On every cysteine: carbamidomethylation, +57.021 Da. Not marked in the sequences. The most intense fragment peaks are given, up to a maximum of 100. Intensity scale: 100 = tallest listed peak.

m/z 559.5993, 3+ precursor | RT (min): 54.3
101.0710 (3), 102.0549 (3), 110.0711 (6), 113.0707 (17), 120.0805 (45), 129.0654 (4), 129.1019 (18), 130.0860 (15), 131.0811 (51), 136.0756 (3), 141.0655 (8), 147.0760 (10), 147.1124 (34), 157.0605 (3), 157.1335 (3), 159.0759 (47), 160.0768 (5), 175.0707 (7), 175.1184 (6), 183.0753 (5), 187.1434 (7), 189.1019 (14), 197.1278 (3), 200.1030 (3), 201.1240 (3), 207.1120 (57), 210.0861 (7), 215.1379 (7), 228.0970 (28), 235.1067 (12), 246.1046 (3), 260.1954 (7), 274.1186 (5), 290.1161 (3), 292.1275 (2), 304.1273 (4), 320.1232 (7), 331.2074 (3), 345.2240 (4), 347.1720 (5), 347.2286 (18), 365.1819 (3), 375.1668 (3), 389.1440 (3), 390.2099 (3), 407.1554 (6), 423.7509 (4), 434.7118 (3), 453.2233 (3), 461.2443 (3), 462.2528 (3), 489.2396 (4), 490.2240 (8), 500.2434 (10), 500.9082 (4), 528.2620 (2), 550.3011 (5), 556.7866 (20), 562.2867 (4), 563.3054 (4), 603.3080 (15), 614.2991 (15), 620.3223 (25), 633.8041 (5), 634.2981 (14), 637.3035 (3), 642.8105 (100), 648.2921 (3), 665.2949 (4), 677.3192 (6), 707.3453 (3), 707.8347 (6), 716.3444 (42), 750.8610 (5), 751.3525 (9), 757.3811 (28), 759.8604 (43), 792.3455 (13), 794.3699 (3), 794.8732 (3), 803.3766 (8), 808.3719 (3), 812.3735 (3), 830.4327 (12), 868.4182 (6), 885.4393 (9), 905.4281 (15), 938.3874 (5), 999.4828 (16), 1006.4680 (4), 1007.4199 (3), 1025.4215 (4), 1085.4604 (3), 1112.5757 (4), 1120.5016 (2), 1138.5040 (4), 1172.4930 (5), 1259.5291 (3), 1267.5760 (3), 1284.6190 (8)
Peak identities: y1 +K (147.1124); y2 +I (260.1954); y3 +S (347.2286); y4 +D (462.2528); y5 +T (563.3054); y6 +G (620.3223); y7 +H (757.3811); y8 +Q (885.4393); y9 +N (999.4828); y9^2 (500.2434); y10 +L (1112.5757); y10^2 (556.7866); y11^2 +D (614.2991); y12 +G (1284.6190); y12^2 (642.8105); y13^2 +F (716.3444); y14^2 +S (759.8604); y15^2 +S (803.3766); b2 +AS (159.0759); b3 +S (246.1046); b8 (792.3455); y1-H2O (129.1019); y1-NH3 (130.0860); y8-NH3 (868.4182); y8-NH3^2 (434.7118); y12-NH3 (1267.5760); y12-H2O^2 (633.8041); y12-NH3^2 (634.2981); y13-H2O^2 (707.3453); y13-NH3^2 (707.8347); y14-H2O^2 (750.8610); y14-NH3^2 (751.3525); y15-H2O^2 (794.3699); b2-H2O (141.0655); b3-H2O (228.0970); b4-H2O (375.1668); a2 (131.0811); int. SS-CO (147.0760); int. SS-H2O (157.0605); int. SS (175.0707); int. SI (201.1240); int. SF-CO (207.1120); int. SF (235.1067); int. SFG-H2O (274.1186); int. SFG (292.1275); int. FGD (320.1232); int. SFGD (407.1554); Q immonium (101.0710); H immonium (110.0711); F immonium (120.0805); y15-H2O^2 isotope (794.8732)
Top candidate: ASSFGDLNQHGTDSIK
Match confidence: 99%
Modified residues: none; Calculated mass: 1675.7802 Da; Precursor error: -2.4 ppm; Matched intensity: 77%; Bond coverage: 15 of 15; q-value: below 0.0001
Probable second peptide in the scan: LTLDDTASGAR, 2+, precursor 560.28. Ions: y1 (175.1184); b2 (215.1379); y4 (390.2099); y5 (461.2443); y7 (677.3192); y9 (905.4281)

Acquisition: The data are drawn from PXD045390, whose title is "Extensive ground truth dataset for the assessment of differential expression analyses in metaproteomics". The protease used was trypsin. How were the spectra acquired? On Orbitrap Exploris 480, using HCD.